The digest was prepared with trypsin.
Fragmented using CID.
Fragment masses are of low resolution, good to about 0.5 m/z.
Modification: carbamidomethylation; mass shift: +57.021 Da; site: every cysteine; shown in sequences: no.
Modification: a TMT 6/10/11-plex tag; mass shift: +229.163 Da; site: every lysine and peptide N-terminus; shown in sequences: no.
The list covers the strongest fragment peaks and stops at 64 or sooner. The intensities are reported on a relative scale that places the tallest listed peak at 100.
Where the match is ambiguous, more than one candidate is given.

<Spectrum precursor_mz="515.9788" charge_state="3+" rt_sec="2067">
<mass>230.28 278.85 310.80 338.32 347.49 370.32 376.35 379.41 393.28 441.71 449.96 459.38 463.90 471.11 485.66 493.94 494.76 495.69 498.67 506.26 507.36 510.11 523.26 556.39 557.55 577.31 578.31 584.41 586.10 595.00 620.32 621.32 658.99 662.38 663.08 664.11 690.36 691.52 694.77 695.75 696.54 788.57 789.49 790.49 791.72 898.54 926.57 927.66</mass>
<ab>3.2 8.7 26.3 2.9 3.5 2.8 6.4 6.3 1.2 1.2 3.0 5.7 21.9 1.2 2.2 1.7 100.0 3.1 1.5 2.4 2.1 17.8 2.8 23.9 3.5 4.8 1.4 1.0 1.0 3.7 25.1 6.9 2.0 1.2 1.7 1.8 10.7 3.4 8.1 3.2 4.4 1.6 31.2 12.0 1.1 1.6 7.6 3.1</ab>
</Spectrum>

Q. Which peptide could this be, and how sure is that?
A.
1. YLAIVHPM[Oxidation]K, probability 0.99

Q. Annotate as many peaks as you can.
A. 376.35 (y(1)), 523.26 (y(2)), 620.32 (y(3)), 310.80 (y(3)^2+), 379.41 (y(4)^2+), 690.36 (b(4)), 789.49 (b(5)), 926.57 (b(6)), 463.90 (b(6)^2+), 510.11 (precursor-H2O^3+), 621.32 (y(3) 13C), 691.52 (b(4) 13C), 790.49 (b(5) 13C), 927.66 (b(6) 13C)